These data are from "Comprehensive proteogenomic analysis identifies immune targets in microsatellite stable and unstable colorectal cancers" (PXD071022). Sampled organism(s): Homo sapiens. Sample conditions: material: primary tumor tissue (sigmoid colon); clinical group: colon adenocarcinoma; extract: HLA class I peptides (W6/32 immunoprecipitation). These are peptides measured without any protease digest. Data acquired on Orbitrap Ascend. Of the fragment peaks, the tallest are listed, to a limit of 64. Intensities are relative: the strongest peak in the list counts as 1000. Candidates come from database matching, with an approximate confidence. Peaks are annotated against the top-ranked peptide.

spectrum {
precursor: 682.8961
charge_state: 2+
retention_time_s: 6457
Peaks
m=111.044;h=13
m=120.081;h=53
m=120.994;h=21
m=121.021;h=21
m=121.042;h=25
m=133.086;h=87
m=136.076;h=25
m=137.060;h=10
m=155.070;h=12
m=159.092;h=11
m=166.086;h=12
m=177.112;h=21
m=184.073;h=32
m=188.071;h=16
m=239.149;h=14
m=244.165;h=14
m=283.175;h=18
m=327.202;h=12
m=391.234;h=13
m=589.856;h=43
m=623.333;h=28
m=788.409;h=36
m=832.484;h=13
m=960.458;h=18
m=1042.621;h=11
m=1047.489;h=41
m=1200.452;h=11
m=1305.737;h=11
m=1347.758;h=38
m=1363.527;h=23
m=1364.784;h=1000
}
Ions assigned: b6-NH3 at 832.48, b8-NH3 at 1042.62, precursor at 1364.78, F immonium at 120.08, Y immonium at 136.08, W immonium at 159.09
Possible peptides:
1. RFIRIYPLTW	0.60
Observed mass: 1363.778 Da